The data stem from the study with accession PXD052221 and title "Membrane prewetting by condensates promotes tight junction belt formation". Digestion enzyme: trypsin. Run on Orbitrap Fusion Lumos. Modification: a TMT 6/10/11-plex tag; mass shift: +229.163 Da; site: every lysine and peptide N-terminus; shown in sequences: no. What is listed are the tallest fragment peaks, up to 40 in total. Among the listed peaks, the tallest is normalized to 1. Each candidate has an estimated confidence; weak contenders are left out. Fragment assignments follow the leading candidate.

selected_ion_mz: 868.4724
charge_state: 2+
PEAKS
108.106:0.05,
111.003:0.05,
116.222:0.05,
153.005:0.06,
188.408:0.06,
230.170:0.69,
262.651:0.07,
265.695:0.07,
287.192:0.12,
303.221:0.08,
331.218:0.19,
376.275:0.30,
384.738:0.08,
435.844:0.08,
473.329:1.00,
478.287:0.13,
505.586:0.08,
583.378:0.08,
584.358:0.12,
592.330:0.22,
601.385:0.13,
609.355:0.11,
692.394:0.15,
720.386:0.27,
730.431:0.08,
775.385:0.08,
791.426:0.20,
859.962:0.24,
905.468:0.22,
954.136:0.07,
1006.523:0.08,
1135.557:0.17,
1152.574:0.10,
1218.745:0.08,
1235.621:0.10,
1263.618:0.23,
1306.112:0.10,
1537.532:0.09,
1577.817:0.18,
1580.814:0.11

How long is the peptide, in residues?
11 residues in total.

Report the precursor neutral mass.
In daltons, 1734.930, from (m/z − 1.00728) × 2.

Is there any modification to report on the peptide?
No modification to report.

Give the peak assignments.
m/z 230.170: intact tag
m/z 303.221: a1
m/z 331.218: b1
m/z 376.275: y1
m/z 473.329: y2
m/z 478.287: b2
m/z 583.378: y3-H2O
m/z 584.358: y3-NH3
m/z 592.330: b3
m/z 601.385: y3
m/z 692.394: a4
m/z 720.386: b4
m/z 730.431: y4
m/z 791.426: b5
m/z 859.962: precursor-NH3++
m/z 905.468: b6
m/z 1006.523: b7
m/z 1135.557: b8
m/z 1235.621: a9
m/z 1263.618: b9

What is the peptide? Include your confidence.
TFNQANTEQPK [high]